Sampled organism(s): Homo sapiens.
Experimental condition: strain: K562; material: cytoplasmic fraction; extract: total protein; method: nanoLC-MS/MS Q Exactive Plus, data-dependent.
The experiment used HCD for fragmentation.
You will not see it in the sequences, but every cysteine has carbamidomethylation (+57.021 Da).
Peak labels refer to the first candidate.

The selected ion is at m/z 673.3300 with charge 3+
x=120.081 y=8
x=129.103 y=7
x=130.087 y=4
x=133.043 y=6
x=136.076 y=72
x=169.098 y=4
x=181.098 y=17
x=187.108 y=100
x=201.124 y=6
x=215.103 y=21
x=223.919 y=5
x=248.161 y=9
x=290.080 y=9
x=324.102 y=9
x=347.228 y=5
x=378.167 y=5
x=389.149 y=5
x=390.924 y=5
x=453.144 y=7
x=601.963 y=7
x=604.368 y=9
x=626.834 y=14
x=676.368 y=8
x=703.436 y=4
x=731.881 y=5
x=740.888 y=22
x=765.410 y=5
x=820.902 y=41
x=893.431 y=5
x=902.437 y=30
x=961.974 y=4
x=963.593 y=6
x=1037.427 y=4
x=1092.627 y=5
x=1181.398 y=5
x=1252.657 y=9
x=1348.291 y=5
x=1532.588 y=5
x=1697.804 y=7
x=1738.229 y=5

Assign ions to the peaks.
m/z 248.16: y2 +TK
m/z 347.23: y3 +V
m/z 604.37: y5 +KE
m/z 703.44: y6 +V
m/z 963.59: y8 +FL
m/z 1092.63: y9 +E
m/z 1252.66: y10 +C
m/z 626.83: y10^2
m/z 676.37: y11^2 +V
m/z 740.89: y12^2 +E
m/z 820.90: y13^2 +C
m/z 902.44: y14^2 +Y
m/z 601.96: y14^3
m/z 215.10: b2 +DV
m/z 378.17: b3 +Y
m/z 129.10: y1-H2O
m/z 130.09: y1-NH3
m/z 731.88: y12-H2O^2
m/z 893.43: y14-H2O^2
m/z 187.11: a2
m/z 201.12: internal VT
m/z 290.08: internal CE
m/z 324.10: internal YC
m/z 389.15: internal CEV
m/z 453.14: internal YCE
m/z 120.08: immonium F
m/z 133.04: immonium C(cam)
m/z 136.08: immonium Y

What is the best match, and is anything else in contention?
DVYCEVCEFLVKEVTK (90%)